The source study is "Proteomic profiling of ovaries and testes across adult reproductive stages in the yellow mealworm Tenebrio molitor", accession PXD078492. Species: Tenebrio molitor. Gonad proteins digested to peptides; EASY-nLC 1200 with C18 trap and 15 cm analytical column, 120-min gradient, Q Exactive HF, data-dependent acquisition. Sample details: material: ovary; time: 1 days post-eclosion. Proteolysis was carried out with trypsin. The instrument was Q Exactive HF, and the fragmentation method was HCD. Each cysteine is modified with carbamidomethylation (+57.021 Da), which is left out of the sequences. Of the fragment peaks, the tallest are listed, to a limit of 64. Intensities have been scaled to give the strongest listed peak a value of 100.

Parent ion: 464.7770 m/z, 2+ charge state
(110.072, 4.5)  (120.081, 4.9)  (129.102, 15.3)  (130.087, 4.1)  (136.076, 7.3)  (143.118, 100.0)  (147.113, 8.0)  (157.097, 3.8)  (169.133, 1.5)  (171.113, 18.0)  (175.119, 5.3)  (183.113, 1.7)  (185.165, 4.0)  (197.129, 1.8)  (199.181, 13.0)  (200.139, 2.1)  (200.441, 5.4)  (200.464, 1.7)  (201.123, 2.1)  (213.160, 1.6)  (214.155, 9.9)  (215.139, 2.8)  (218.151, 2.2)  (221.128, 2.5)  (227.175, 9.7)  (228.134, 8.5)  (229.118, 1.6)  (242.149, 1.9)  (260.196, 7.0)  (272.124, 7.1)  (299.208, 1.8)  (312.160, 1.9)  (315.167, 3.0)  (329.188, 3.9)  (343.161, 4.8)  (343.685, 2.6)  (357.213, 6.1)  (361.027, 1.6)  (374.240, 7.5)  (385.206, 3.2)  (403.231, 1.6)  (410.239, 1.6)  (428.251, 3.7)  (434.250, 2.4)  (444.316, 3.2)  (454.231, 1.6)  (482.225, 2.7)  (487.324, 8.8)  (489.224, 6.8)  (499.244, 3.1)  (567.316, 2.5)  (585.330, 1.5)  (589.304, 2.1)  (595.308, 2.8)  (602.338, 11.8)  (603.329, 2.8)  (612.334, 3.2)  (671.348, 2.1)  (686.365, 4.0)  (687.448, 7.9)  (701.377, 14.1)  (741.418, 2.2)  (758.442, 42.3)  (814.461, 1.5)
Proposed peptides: {"AVGVDLNLK": 0.99}
Modifications: none
Theoretical neutral mass: 927.5389 Da
Error: +0.6 ppm
Bond coverage: 6 of 8
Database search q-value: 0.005
Protein: Glutathione S-transferase delta (GSTd1, A0A077CXE3)
Position in protein: 23-31
Measured neutral mass: 927.539 Da
Order taken from the database: A1-V2, V4-D5
Assigned peaks:
m/z 143.12: a2+
m/z 758.44: y7+
m/z 171.11: b2+
m/z 129.10: y1-H2O+
m/z 487.32: y4+
m/z 228.13: b3+
m/z 147.11: y1+
m/z 374.24: y3+
m/z 272.12: int. GVD
m/z 260.20: y2+
m/z 357.21: y3-NH3+
m/z 343.16: int. DLN
m/z 130.09: y1-NH3+
m/z 157.10: int. VG
m/z 385.21: int. GVDL
m/z 741.42: y7-NH3+
m/z 201.12: int. DL-CO
m/z 200.14: a3+
m/z 229.12: int. DL
m/z 585.33: y5-NH3+